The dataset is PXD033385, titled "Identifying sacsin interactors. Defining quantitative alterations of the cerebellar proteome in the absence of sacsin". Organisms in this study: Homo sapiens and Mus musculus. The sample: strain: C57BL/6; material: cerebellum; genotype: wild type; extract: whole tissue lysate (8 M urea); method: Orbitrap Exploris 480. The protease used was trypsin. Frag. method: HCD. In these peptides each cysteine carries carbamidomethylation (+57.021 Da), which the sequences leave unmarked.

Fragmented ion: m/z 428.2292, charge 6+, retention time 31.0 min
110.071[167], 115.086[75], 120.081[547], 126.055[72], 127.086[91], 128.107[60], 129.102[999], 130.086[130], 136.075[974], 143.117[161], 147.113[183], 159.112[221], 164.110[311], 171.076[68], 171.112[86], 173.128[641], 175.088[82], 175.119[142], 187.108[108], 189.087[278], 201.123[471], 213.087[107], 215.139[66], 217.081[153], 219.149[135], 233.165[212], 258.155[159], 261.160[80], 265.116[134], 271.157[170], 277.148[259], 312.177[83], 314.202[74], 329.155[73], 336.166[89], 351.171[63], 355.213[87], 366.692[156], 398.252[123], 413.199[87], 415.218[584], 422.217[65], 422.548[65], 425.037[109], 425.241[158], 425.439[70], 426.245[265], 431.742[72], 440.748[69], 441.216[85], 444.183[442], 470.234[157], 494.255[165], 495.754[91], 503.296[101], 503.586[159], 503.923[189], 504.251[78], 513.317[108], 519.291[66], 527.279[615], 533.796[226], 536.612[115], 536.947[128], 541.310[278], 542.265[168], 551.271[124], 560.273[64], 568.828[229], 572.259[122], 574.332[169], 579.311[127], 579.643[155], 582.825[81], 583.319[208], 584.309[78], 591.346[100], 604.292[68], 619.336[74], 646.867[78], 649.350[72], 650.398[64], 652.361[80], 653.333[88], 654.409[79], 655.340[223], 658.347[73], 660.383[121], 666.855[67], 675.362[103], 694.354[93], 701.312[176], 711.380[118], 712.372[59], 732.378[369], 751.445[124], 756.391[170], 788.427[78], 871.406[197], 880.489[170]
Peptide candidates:
1) RGDDARPGPWRPFVKPGGWREK: 0.99
PTMs: none | Intensity explained: 30% | Cleavages seen: 11 of 21 | Protein match: Eukaryotic translation initiation factor 3 subunit A (Eif3a, P23116) | Taxon: Mus musculus | Order not shown by the fragments: R1-D3, A5-R6, P7-G8, P9-R11, P12-F13, G18-E21
Peak assignments: 129.102 y1-H2O; 415.218 y7^2; 120.081 F immonium; 444.183 b4; 732.378 y6; 277.148 y7^3; 503.923 b13^3 isotope; 147.113 y1; 503.586 b13^3; 366.692 y6^2; 579.643 b15^3 isotope; 130.086 y1-NH3; 536.947 b14^3 isotope; 579.311 b15^3; 536.612 b14^3; 675.362 y5; 336.166 b6^2; 413.199 b8^2; 329.155 b3; 422.548 b11^3 isotope; 422.217 b11^3